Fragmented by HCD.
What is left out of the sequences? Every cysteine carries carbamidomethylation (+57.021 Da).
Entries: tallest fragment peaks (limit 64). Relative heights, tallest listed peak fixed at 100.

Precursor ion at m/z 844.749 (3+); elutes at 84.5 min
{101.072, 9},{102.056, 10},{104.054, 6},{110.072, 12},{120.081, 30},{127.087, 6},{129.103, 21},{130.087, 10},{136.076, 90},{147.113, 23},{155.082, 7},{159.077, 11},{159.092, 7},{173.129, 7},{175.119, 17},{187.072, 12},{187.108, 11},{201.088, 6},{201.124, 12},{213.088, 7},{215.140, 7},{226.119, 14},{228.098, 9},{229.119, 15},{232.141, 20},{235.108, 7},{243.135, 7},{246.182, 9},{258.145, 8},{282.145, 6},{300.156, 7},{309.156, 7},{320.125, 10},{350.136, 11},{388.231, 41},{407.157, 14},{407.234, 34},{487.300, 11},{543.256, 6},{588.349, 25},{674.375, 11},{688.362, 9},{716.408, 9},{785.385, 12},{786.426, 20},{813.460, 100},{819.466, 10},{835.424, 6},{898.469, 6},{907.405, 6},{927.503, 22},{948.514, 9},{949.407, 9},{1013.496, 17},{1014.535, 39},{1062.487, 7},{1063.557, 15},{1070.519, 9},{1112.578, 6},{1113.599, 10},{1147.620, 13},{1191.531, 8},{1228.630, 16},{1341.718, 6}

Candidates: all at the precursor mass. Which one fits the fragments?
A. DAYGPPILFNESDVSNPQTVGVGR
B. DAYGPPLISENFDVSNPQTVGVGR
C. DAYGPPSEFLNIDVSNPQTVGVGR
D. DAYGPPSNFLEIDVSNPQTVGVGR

D. Series b and y, matched ions: 16 for A, 17 for B, 18 for C and 20 for D.

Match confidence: 0.99
Assigned peaks: y8 (813.46), imm(Y) (136.08), y4 (388.23), y10 (1014.54), y8 2+ (407.23), imm(F) (120.08), y6 (588.35), y9 (927.50), y2 (232.14), y1 (175.12), y12 (1228.63), int. ID (229.12), y20 2+ (1063.56), int. PQ (226.12), b4 (407.16), b2 (187.07), int. TV (201.12), y5 (487.30), a2 (159.08), b3 (350.14), int. VS (187.11), imm(E) (102.06), y11 (1113.60), b9 (949.41), y7 (716.41), imm(Q) (101.07), int. TVG (258.15), b11 (1191.53), int. TV-CO (173.13), int. AY (235.11), int. LE (243.14), int. LE-CO (215.14), b10 (1062.49), int. GP (155.08), int. PPS (282.15), y13 (1341.72), int. PPSNF (543.26), int. GP-CO (127.09)